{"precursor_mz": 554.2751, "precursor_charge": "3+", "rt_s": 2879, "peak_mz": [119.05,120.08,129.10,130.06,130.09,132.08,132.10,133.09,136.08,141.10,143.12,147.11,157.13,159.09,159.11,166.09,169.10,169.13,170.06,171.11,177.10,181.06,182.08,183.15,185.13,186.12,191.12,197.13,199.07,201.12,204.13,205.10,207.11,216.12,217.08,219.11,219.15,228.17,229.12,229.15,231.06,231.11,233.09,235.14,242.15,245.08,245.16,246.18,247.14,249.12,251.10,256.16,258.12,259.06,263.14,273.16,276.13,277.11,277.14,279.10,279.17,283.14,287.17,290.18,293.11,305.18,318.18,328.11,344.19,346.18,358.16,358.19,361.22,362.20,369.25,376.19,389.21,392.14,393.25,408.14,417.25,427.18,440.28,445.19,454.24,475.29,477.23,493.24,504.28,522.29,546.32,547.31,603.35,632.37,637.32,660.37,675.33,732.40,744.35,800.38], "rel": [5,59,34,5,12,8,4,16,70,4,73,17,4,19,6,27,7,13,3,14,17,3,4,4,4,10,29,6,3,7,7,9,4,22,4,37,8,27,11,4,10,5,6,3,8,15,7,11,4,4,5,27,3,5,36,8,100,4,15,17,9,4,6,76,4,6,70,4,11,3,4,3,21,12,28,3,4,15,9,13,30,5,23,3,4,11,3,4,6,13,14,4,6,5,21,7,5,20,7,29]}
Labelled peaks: 147.11 -> y1 +K; 246.18 -> y2 +V; 393.25 -> y3 +F; 197.13 -> y3²⁺; 522.29 -> y4 +E; 637.32 -> y5 +D; 800.38 -> y6 +Y; 171.11 -> b1 +[Carbamidomethyl]-I; 318.18 -> b2 +F; 417.25 -> b3 +V; 675.33 -> b5 +EE; 129.10 -> y1-H2O; 130.09 -> y1-NH3; 228.17 -> y2-H2O; 229.15 -> y2-NH3; 504.28 -> y4-H2O; 744.35 -> b6-H2O; 143.12 -> a1; 290.18 -> a2; 358.16 -> internal-VEE; 376.19 -> internal-FVE; 392.14 -> internal-DEF; 408.14 -> internal-YDE; 445.19 -> internal-VEES; 120.08 -> Imm-F; 136.08 -> Imm-Y
Rank 1: [Carbamidomethyl]-IFVEESVYDEFVK (prob. 90%)
Calculated monoisotopic mass: 1659.8032 Da
Precursor mass error: +0.2 ppm
Intensity explained: 44%
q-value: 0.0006
Observed mass: 1659.803 Da

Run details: The enzyme used for digestion was trypsin. The data were collected using HCD fragmentation.